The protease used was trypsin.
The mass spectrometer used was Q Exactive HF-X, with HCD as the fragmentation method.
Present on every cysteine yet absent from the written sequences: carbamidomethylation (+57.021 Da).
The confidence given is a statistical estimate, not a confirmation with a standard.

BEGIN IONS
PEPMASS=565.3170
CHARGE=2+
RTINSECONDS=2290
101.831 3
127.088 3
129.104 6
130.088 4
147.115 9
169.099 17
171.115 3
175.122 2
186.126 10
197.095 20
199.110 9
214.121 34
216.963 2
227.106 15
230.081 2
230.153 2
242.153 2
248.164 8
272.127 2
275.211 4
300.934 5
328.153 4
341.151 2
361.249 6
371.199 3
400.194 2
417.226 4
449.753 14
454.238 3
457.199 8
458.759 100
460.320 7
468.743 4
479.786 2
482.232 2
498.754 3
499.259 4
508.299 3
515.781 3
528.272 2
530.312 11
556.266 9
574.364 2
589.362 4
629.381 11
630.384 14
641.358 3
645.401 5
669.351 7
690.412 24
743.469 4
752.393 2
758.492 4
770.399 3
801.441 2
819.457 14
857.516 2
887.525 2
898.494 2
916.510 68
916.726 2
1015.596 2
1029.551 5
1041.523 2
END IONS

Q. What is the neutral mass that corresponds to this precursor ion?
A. (m/z − 1.00728) × 2 = 1128.619 Da.

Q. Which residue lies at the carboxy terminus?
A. Lysine, symbol K.

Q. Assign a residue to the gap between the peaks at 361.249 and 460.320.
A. The gap amounts to 99.071; the matching residue is valine (V) at residue mass 99.068.

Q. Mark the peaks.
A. 129.104 y1-H2O; 130.088 y1-NH3; 147.115 y1; 186.126 a2; 197.095 b2-NH3; 199.110 internal PE-CO; 214.121 b2; 227.106 internal PE; 230.153 y2-H2O; 248.164 y2; 328.153 internal PET; 341.151 internal NPE; 361.249 y3; 449.753 y8-H2O++; 457.199 internal PETE; 458.759 y8++; 460.320 y4; 515.781 y9++; 556.266 internal PETEV; 589.362 y5; 669.351 internal PETEVL; 690.412 y6; 801.441 y7-H2O; 819.457 y7; 898.494 y8-H2O; 916.510 y8

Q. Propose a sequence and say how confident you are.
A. VNPETEVLTK [near certain]
Further peaks fit a co-eluting peptide: LGAELALADKK, charge 2, m/z 564.84; its peaks: 171.115 b2; 242.153 b3; 275.211 y2; 371.199 b4; 574.364 y5; 645.401 y6; 758.492 y7; 1015.596 y10